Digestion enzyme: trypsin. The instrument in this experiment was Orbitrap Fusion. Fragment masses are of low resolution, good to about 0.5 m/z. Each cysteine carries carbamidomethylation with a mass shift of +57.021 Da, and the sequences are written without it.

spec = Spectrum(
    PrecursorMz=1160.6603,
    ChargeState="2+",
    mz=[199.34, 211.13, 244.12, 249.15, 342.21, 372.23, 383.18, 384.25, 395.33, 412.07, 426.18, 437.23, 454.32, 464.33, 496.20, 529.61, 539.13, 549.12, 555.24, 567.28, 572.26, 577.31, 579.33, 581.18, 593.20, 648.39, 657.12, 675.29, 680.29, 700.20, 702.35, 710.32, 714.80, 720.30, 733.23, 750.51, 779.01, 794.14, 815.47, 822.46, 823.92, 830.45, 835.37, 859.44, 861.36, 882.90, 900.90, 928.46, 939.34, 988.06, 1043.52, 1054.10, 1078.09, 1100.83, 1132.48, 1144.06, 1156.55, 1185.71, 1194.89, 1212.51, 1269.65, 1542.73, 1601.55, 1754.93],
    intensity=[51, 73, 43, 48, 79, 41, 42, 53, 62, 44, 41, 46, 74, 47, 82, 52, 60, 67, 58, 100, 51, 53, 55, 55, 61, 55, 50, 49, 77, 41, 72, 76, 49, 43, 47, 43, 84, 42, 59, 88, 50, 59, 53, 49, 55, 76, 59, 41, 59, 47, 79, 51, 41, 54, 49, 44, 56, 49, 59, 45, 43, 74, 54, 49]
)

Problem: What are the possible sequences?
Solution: DQPIIVLNTGLLDLLNQAELK
How sure: almost certain, 99%
Competing matches: n/a

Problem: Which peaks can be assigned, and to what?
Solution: 244.12 is b2, 454.32 is b4, 567.28 is b5, 648.39 is b6-H2O, 702.35 is y6, 815.47 is y7, 928.46 is y8, 1043.52 is y9, 1156.55 is y10, 1269.65 is y11

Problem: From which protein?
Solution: Peptidase M48, Ste24p (Tery_0762, Q117Y5), residues 100 to 120.

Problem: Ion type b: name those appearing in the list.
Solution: b2, b4 and b5.

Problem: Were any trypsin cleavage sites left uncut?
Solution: The peptide contains none.